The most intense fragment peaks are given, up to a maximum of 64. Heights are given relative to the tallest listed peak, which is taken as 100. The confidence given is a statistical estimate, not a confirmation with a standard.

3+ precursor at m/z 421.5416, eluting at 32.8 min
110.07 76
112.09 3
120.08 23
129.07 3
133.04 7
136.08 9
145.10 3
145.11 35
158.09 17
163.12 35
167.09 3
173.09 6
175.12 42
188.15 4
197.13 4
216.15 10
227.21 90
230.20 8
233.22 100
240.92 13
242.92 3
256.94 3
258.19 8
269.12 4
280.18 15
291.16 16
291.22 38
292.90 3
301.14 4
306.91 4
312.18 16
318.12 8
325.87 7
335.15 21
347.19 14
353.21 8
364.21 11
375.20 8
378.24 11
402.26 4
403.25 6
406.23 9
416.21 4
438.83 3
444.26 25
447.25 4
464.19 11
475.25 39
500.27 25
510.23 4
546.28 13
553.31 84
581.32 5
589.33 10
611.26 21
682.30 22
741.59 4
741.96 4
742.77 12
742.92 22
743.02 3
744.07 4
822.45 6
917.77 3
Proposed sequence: [iTRAQ4plex]-IEGHAFEC[Carbamidomethyl]R (0.99)
Modifications: an iTRAQ 4-plex tag on the N-terminus and carbamidomethylation on C8 | Chemical formula: C51[13C]3H83N16[15N]O16S | Calculated mass: 1261.5995 Da | Precursor mass error: +2.7 ppm | Explained intensity: 33% | Cleavages seen: 7 of 8 | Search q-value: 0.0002 | Observed mass: 1261.603 Da
Ions assigned:
y1 +R 175.12
y2 +C[Carbamidomethyl] 335.15
y3 +E 464.19
y4 +F 611.26
y5 +A 682.30
b1 +[iTRAQ4plex]-I 258.19
b3 +EG 444.26
b4 +H 581.32
b4^2 291.16
y1-17 158.09
y2-17 318.12
a1 230.20
H immonium 110.07
R-17 immonium 112.09
F immonium 120.08
C(cam) immonium 133.04
cleaved tag 145.11

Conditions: Taxon: Neisseria gonorrhoeae. The sample: material: cells; medium: GC agar; time: 20 h growth; extract: whole-cell lysate, tryptic peptides; itraq channels: reference strain ATCC 49226 (114) and three cephalosporin-resistant clinical isolates (115, 116, 117). The proteins had been digested by trypsin. Instrument = Q Exactive.